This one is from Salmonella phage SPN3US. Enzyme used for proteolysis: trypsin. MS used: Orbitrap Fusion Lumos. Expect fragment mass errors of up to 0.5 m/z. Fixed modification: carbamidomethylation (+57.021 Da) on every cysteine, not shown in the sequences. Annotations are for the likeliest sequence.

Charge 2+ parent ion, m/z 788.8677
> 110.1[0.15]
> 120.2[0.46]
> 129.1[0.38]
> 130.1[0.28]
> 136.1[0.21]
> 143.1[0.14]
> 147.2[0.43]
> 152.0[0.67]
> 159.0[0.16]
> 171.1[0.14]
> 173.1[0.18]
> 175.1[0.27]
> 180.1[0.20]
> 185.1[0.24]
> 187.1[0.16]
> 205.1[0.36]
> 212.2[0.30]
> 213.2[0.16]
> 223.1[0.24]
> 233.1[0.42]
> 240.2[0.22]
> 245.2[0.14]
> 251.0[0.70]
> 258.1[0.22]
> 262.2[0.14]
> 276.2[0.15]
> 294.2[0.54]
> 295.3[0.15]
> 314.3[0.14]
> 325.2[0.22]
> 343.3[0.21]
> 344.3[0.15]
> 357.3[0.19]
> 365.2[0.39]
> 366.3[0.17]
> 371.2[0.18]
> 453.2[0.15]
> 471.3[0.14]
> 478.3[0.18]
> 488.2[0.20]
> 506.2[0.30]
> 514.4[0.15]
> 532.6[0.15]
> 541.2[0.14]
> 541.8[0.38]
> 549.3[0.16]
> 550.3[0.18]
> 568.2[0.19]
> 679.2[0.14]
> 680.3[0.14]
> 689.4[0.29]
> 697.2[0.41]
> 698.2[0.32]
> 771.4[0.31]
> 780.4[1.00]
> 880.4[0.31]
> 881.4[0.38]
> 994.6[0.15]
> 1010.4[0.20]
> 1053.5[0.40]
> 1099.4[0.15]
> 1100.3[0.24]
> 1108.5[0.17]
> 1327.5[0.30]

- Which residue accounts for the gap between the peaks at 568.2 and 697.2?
  For a gap of 129.0, the match is glutamate (E), with residue mass 129.0.

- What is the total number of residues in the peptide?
  14 amino acid residues.

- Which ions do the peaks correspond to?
  y1+ +K 147.2 | y2+ +F 294.2 | y3+ +A 365.2 | y4+ +L 478.3 | y5+ +A 549.3 | y8+ +PFS 880.4 | b1+ +[Acetyl]-H 180.1 | b2+ +A 251.0 | b4+ +SD 453.2 | b5+ +D 568.2 | b6+ +E 697.2 | b8++ +PF 471.3 | b10+ +SA 1099.4 | y1-H2O+ 129.1 | y2-H2O+ 276.2 | b2-H2O+ 233.1 | b6-H2O+ 679.2 | b9-H2O+ 1010.4 | a1+ 152.0 | a2+ 223.1 | b10++ or b5-H2O+ 550.3 | Imm-H 110.1 | Imm-F 120.2

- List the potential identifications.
    [Acetyl]-HASDDEPFSALAFK, 85%

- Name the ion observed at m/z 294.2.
  For m/z 294.2, the assignment is y2+: the last 2 residues (FK), charge 1+.

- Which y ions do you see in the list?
  y1, y2, y3, y4, y5 and y8.